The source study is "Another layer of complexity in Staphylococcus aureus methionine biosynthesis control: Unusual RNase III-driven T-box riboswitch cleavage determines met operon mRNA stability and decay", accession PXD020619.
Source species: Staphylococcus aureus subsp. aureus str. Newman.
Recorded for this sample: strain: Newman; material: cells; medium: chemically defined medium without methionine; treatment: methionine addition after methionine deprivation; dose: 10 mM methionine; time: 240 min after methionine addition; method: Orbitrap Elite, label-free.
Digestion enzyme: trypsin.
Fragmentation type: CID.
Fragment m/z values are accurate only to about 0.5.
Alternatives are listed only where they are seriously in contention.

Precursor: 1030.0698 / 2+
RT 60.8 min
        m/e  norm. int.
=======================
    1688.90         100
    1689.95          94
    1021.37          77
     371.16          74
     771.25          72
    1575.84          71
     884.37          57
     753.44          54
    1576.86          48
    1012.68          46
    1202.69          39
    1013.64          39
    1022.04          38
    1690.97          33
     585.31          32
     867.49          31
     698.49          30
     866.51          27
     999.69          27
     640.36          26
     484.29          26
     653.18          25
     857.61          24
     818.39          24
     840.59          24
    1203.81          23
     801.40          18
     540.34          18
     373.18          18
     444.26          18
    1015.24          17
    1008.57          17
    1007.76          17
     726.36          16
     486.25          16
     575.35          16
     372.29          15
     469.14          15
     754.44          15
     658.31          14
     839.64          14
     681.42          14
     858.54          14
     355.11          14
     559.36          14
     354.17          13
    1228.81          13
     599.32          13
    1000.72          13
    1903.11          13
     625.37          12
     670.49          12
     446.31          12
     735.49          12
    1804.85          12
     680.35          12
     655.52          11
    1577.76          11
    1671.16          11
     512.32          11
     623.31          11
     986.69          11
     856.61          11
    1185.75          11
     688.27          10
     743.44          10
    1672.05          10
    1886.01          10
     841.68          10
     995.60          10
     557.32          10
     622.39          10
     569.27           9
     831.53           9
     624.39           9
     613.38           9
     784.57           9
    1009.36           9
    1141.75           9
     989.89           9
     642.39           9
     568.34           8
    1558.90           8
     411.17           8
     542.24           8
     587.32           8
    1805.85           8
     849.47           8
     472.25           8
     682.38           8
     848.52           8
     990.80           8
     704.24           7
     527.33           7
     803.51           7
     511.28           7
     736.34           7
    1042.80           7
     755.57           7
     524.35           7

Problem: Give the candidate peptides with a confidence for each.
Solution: {"RVDIPSYSVK[+57.0215]PGQTISVR": "good, 90%"}

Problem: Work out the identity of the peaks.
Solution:
| m/z | ion |
|---|---|
| 575.35 | y(5) |
| 857.61 | y(8) |
| 1141.75 | y(10) |
| 1228.81 | y(11) |
| 1575.84 | y(14) |
| 1688.90 | y(15) |
| 1903.11 | y(17) |
| 371.16 | b(3) |
| 484.29 | b(4) |
| 831.53 | b(7) |
| 1202.69 | b(10) |
| 557.32 | y(5)-18 |
| 743.44 | y(7)-17 |
| 1886.01 | y(17)-17 |
| 354.17 | b(3)-17 |
| 640.36 | a(6) |
| 803.51 | a(7) |
| 1021.37 | p-18(2+) |
| 1022.04 | p-17(2+) |
| 372.29 | b(3)+i |
| 858.54 | y(8)+i |
| 1203.81 | b(10)+i |
| 1576.86 | y(14)+i |
| 1689.95 | y(15)+i |

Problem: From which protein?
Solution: Small ribosomal subunit protein uS4 (rpsD, A6QHQ3), residues 125 to 142.

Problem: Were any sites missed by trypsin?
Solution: 1 in total, after R1.